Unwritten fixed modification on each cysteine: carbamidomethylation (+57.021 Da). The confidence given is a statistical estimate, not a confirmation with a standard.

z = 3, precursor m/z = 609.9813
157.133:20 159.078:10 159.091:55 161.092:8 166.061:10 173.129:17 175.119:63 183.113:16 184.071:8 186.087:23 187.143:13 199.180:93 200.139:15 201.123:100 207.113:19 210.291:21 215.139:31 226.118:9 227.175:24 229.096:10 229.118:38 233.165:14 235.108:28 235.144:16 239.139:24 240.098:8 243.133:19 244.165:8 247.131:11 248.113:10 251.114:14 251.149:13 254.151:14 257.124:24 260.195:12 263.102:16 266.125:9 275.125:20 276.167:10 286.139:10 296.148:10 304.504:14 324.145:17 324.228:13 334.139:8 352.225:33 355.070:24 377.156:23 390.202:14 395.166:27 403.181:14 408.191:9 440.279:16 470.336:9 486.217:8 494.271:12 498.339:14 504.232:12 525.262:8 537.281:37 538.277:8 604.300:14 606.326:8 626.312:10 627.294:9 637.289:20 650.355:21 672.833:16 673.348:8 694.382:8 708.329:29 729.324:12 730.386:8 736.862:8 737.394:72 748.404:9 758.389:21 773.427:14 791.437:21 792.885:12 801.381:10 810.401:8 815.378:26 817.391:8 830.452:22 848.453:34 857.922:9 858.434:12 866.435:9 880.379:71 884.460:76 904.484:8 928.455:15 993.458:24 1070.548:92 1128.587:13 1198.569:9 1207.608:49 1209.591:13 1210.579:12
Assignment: LLEQHHWFSLFNTR [confident]
Modifications: none; Calculated monoisotopic mass: 1826.9216 Da; Precursor error: +0.2 ppm; Explained intensity: 37%; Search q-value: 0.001; Measured neutral mass: 1826.922 Da
Peak annotations: [(159.091, "Imm-W"), (175.119, "y1"), (199.180, "a2"), (227.175, "b2"), (276.167, "y2"), (377.156, "internal-EQH-H2O"), (390.202, "y3"), (395.166, "internal-EQH"), (403.181, "internal-QHH"), (537.281, "y4"), (604.300, "y9++"), (650.355, "y5"), (672.833, "y10++"), (736.862, "y11++"), (737.394, "y6"), (758.389, "b6"), (792.885, "y12-NH3++"), (801.381, "y12++"), (857.922, "y13++"), (866.435, "y7-H2O"), (884.460, "y7"), (1070.548, "y8"), (1207.608, "y9")]

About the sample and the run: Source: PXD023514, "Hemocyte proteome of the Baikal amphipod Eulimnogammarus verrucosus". Sample conditions: organism: Eulimnogammarus verrucosus; material: hemocytes. The digesting enzyme was trypsin. Measured on Q Exactive.